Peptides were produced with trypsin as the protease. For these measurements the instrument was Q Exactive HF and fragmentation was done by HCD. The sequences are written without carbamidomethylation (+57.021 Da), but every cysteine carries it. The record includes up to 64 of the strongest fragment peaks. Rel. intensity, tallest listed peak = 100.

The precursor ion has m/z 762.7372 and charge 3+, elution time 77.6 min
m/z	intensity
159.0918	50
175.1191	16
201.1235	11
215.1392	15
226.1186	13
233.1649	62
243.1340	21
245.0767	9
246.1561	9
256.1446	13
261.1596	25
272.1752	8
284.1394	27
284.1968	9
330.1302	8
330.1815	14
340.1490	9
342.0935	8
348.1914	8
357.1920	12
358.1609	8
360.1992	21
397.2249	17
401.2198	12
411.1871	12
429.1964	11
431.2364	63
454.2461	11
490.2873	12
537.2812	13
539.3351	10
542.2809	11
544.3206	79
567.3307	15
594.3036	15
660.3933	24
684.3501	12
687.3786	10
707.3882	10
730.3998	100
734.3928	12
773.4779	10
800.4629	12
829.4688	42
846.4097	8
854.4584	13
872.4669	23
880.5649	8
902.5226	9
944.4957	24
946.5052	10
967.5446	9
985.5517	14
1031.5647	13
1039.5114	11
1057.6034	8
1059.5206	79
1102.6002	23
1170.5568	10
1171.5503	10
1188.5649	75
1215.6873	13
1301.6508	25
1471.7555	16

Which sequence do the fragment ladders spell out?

The uncharged mass of the precursor at m/z 762.7372 (3+) is 2285.190 Da.

The y ions, taken from the C-terminus, build up from water plus a proton (19.018):
y1 175.1191: +156.1013 = R
y2 246.1561: +71.0370 = A
y3 360.1992: +114.0431 = N
y4 431.2364: +71.0372 = A
y5 544.3206: +113.0842 = L/I
y6 730.3998: +186.0792 = W
y7 829.4688: +99.0690 = V
y8 944.4957: +115.0269 = D
y9 1059.5206: +115.0249 = possibly D
y10 1188.5649: +129.0443 = E
y11 1301.6508: +113.0859 = L/I
y13 1471.7555: +170.1047 = a mass that would fit A + V, or G + L/I
From the final y ion to the full peptide (MH+): 814.44 = a gap, not read here

b series, N-terminal residue first, counted from a proton (1.007):
b2 261.1596: +260.1523 = a mass that would fit F + L/I
b3 348.1914: +87.0318 = S
b? 872.4669: +524.2755 = a gap, not read here
b? 985.5517: +113.0848 = L/I

Joining the ladders at b 348.1914 and y 1471.7555: 467.26 = a gap, not read here
Joining the ladders at b 872.4669 and y 1471.7555: 57.02 = G

These steps get as far as <260.1523>S<467.26>GLLE<115.0249>DVWLANAR, leaving the gaps open. Each L may be isoleucine.

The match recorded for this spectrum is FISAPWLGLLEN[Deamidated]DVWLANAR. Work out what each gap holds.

260.1523 = FI (calculated 260.152)
467.26 = APWL (calculated 467.253)
115.0249 = N[Deamidated] (calculated 115.027)
Whole peptide: calculated 2285.184 Da, measured 2285.190.

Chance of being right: 99%
Annotation: 730.3998 is y6; 544.3206 is y5; 1059.5206 is y9; 1188.5649 is y10; 431.2364 is y4; 233.1649 is a2; 159.0918 is immonium W; 829.4688 is y7; 284.1394 is int(PW); 1301.6508 is y11; 261.1596 is b2; 944.4957 is y8; 872.4669 is b8; 243.1340 is int(LE); 360.1992 is y3; 397.2249 is int(PWL); 175.1191 is y1; 1471.7555 is y13; 215.1392 is int(LE-CO); 567.3307 is int(PWLGL); 330.1815 is b3-H2O; 985.5517 is b9; 854.4584 is b8-H2O; 256.1446 is int(PW-CO); 357.1920 is y6-NH3^2+; 401.2198 is b4-H2O; 684.3501 is b6-H2O; 201.1235 is int(IS); 454.2461 is int(PWLG); 1171.5503 is y10-H2O M+1; 1170.5568 is y10-H2O; 245.0767 is int(EN[Deamidated]); 340.1490 is int(LEN[Deamidated]-H2O); 284.1968 is int(LGL); 967.5446 is b9-H2O; 246.1561 is y2; 348.1914 is b3; 330.1302 is int(N[Deamidated]DV); 358.1609 is int(LEN[Deamidated])